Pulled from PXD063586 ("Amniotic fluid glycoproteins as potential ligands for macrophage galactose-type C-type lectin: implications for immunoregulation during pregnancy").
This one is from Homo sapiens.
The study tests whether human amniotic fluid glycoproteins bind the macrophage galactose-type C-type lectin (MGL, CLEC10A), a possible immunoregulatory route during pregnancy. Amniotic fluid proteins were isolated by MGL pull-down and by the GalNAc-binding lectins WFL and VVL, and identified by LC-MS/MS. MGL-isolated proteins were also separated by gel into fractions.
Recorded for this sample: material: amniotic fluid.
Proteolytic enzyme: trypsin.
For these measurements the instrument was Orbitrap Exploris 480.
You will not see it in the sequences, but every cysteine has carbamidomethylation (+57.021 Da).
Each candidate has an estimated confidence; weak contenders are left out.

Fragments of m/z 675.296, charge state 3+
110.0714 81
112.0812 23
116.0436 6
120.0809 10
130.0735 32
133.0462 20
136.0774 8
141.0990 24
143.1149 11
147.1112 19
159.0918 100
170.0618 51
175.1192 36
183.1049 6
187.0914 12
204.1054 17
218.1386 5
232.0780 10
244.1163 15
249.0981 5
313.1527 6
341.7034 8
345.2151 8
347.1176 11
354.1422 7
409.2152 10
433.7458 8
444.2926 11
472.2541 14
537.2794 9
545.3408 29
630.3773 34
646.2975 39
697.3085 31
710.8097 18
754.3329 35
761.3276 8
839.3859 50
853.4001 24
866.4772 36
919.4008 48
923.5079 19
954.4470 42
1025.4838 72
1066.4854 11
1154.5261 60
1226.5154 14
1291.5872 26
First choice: WCAVSEHEATK(+27.99)CQSFR
Confidence: highly likely
Modified residues: formylation on K11
Molecular formula: C85H126N26O28S2
Bonds covered: 12 of 15
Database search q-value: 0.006
Source protein: Serotransferrin (TF, P02787)
Species: Homo sapiens
Observed mass: 2022.866 Da
Fragment assignments: 159.0918 = immonium W, 110.0714 = immonium H, 1025.4838 = y8, 1154.5261 = y9, 839.3859 = y14++, 919.4008 = y15++, 954.4470 = y7, 646.2975 = y10++, 175.1192 = y1, 754.3329 = y12++, 697.3085 = y5, 1291.5872 = y10, 853.4001 = y6, 347.1176 = b2, 409.2152 = y3, 120.0809 = immonium F, 537.2794 = y4, 354.1422 = internal-SEH